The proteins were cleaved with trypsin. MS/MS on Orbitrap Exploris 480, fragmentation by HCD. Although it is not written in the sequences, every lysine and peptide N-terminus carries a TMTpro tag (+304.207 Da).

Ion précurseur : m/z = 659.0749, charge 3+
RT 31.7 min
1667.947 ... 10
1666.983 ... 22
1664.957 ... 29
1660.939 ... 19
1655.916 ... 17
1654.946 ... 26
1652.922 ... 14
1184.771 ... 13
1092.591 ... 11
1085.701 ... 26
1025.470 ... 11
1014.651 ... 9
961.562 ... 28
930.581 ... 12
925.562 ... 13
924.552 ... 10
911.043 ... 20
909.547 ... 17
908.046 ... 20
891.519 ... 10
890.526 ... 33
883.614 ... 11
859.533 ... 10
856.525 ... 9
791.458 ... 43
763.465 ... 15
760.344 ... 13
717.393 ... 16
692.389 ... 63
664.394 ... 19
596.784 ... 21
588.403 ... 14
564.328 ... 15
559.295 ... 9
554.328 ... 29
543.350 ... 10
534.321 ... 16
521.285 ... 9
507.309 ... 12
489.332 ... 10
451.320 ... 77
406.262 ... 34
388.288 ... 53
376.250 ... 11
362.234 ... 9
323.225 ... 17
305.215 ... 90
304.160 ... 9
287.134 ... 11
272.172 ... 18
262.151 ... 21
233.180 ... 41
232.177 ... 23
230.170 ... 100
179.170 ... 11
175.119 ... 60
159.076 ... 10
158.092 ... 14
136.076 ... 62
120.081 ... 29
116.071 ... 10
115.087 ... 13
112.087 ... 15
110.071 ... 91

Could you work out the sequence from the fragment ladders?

Precursor at m/z 659.0749 and 3+, hence neutral mass 1974.203 Da.

y ladder (C-terminus first), start = water + proton (19.018):
y1 451.320: +432.302 = K(+304.21)
y2 883.614: +432.294 = K(+304.21)
y3 1014.651: +131.037 = M
y4 1085.701: +71.050 = A
y5 1184.771: +99.070 = V
From the final y ion to the full peptide (MH+): 790.44 = a stretch of undetermined residues

b ladder as read from the N-terminus, with a proton (1.007) as the base:
b1 406.262: +405.255 = T with the terminal +304.21
b2 507.309: +101.047 = T
b3 564.328: +57.019 = G
b4 692.389: +128.061 = Q
b5 791.458: +99.069 = V
b6 890.526: +99.068 = V
b7 961.562: +71.036 = A
b8 1092.591: +131.029 = M
From the end of the b ladder to the whole peptide (MH+, less water): 864.61 = possibly K(+304.21) + K(+304.21)

The match is the peptide TTGQVVAMKK. Its calculated mass is 1974.212 Da.

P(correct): 99%
What each peak is:
* 451.32 = y1
* 883.61 = y2
* 1014.65 = y3
* 1085.70 = y4
* 543.35 = y4++
* 1184.77 = y5
* 406.26 = b1
* 507.31 = b2
* 564.33 = b3
* 692.39 = b4
* 791.46 = b5
* 890.53 = b6
* 961.56 = b7
* 1092.59 = b8
* 664.39 = a4
* 763.47 = a5
* 287.13 = int. TGQ
* 305.22 = whole tag